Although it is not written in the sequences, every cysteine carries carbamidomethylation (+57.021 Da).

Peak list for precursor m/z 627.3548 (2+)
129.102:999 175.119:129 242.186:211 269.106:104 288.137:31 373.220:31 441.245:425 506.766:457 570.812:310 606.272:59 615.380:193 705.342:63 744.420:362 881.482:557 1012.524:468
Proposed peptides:
  LKMHELEVVR (0.99)
Modified residues: none; Intensity explained: 73%; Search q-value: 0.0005; From protein: Large ribosomal subunit protein uL18 (rplR, Q88QL9); Residues whose order the peaks leave open: L6-V9
Labelled peaks:
175.119  y(1)
242.186  b(2)
269.106  internal-MH
441.245  y(7)++
506.766  y(8)++
570.812  y(9)++
615.380  y(5)
744.420  y(6)
881.482  y(7)
1012.524  y(8)

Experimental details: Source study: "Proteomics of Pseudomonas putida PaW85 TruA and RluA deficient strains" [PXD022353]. Organism of origin: Pseudomonas putida KT2440. The sample: strain: PaW85 (KT2440 isogenic); material: whole cells; genotype: wild type; medium: M9 glucose + casamino acids; time: mid-log phase. Proteolytic enzyme: trypsin. Instrument used: LTQ Orbitrap XL.